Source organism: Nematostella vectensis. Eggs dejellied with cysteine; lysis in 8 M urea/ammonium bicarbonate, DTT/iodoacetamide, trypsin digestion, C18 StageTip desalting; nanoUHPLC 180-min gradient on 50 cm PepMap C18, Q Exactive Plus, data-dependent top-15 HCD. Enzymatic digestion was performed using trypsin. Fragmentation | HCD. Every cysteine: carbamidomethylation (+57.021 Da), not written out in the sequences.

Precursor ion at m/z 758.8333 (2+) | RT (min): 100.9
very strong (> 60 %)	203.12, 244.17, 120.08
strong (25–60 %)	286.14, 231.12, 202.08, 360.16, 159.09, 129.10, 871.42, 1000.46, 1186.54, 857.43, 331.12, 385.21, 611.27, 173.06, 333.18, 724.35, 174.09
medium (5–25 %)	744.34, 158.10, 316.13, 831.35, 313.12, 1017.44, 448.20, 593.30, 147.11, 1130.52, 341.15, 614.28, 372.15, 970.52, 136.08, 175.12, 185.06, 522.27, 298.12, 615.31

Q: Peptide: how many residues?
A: 12 residues long.

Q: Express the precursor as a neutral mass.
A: Take the m/z, subtract 1.00728, multiply what remains by 2, and you get 1515.652 Da.

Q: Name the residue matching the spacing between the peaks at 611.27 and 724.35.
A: The residue mass of leucine or isoleucine (L/I) is 113.08, which matches the gap of 113.08.

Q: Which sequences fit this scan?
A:
1. NSEWEFLYDGEK, 99%

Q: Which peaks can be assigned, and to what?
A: 120.08 imm F, 129.10 y1-H2O, 136.08 imm Y, 147.11 y1, 159.09 imm W, 174.09 a2, 185.06 b2-NH3, 202.08 b2, 313.12 b3-H2O, 331.12 b3, 333.18 y3, 448.20 y4, 611.27 y5, 724.35 y6, 871.42 y7, 1000.46 y8, 1186.54 y9

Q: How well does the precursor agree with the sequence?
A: The calculated m/z comes out at 758.8332, for an error of +0.2 ppm.

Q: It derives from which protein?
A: ADP-ribosylhydrolase ARH1 (NEMVEDRAFT_v1g235880, A7SS51), residues 21 to 32.